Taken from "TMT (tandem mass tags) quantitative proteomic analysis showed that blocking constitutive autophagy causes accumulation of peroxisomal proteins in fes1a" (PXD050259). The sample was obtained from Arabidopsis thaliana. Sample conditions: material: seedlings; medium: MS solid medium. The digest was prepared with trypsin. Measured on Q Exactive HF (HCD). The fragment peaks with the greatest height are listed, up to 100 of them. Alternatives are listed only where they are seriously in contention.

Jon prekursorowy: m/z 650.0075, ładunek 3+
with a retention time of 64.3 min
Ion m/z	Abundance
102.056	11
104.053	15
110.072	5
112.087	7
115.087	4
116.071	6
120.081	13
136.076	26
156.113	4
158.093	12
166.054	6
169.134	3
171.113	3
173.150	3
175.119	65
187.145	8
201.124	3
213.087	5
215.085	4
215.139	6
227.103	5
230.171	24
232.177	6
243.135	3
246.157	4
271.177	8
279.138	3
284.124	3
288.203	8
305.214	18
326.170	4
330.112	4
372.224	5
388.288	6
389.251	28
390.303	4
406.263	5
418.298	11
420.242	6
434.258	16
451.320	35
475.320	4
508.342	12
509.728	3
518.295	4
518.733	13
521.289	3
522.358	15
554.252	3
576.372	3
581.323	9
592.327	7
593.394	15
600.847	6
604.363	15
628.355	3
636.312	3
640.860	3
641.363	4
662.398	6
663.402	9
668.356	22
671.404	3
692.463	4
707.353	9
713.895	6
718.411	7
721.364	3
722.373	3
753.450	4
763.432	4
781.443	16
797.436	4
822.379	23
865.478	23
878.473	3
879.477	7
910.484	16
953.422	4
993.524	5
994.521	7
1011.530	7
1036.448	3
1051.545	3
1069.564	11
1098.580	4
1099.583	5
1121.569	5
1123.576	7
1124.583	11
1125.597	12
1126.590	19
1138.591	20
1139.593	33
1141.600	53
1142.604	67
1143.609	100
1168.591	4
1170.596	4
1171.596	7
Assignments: imm M 104.053 | intact tag 305.214 | b(1) 420.242 | y(1) 451.320 | b(2) 521.289 | y(2) 522.358 | y(3)-NH3 576.372 | b(3) 592.327 | y(3) 593.394 | y(4) 692.463 | b(4) 707.353 | b(5) 822.379 | b(6) 953.422
Likeliest peptide: [TMTpro]-DTADDMTAMVAAK[TMTpro]
Estimated probability: 90%
Cleavages seen: 10 of 12